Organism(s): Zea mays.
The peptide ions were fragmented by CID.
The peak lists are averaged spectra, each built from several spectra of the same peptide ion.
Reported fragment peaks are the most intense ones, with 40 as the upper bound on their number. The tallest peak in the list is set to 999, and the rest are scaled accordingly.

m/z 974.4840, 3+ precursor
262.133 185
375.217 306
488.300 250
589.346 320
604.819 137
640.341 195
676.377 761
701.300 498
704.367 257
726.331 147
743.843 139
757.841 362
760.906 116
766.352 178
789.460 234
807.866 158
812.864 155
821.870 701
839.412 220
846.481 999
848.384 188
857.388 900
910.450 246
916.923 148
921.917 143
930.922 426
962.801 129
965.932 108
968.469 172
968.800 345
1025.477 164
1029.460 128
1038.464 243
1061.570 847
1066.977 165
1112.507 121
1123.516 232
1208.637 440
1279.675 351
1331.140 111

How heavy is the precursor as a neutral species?
Neutral mass: 2920.430 Da; formula: (m/z − 1.00728) × 3.

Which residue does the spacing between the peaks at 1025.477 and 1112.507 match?
The residue matching the gap of 87.030 is serine (S), residue mass 87.032.

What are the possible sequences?
VSHSLSDLADSSSDLQAFSQGLSTLLDK (high, 99%)

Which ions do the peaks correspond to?
* 262.13 = y2
* 375.22 = y3
* 488.30 = y4
* 589.35 = y5
* 676.38 = y6
* 789.46 = y7
* 846.48 = y8
* 1061.57 = y10
* 1208.64 = y11
* 604.82 = y11(2+)
* 1279.68 = y12
* 640.34 = y12(2+)
* 704.37 = y13(2+)
* 760.91 = y14(2+)
* 726.33 = b7
* 839.41 = b8
* 910.45 = b9
* 1025.48 = b10
* 1112.51 = b11
* 701.30 = b14(2+)
* 757.84 = b15(2+)
* 821.87 = b16(2+)
* 857.39 = b17(2+)
* 930.92 = b18(2+)
* 1038.46 = b20(2+)
* 1066.98 = b21(2+)
* 1123.52 = b22(2+)
* 812.86 = b16-H2O(2+)
* 848.38 = b17-H2O(2+)
* 921.92 = b18-H2O(2+)
* 965.93 = b19-NH3(2+)
* 1029.46 = b20-H2O(2+)
* 968.47 = p-H2O(3+)
* 968.80 = p-NH3(3+)

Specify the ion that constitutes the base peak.
m/z 846.481 is y8: the last 8 residues (GLSTLLDK), charge 1+.

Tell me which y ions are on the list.
y2, y3, y4, y5, y6, y7, y8, y10, y11, y12, y13 and y14.

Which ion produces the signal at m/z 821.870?
m/z 821.870 represents b16(2+), namely the first 16 residues (VSHSLSDLADSSSDLQ), charge 2+.

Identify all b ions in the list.
b7, b8, b9, b10, b11, b14, b15, b16, b17, b18, b20, b21 and b22.